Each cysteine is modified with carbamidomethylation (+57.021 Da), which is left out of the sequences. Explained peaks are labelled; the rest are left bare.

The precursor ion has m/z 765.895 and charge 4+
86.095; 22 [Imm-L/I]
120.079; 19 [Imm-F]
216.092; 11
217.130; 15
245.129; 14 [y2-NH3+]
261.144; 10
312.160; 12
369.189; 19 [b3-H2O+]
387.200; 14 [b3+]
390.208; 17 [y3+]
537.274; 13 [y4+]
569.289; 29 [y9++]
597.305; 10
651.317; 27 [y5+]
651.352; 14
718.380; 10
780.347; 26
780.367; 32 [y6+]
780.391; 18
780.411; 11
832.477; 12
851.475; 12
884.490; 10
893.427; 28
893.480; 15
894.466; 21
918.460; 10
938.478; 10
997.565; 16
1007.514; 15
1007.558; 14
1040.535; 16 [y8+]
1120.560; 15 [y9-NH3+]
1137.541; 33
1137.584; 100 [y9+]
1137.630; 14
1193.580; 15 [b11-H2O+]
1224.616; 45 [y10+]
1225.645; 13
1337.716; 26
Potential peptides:
* ISWFGSPTTSFLALSQLSPFLENFQSR - very likely
Elemental formula: C143H210N34O41 | Monoisotopic mass: 3059.5393 Da | Explained intensity: 51% | Backbone bonds with an ion: 8 of 26

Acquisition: The analysed material came from Homo sapiens. Conditions of this sample: material: induced pluripotent stem cells; strain: 32R1-P32. Proteins were cut into peptides with trypsin. Instrument of acquisition: TripleTOF 5600.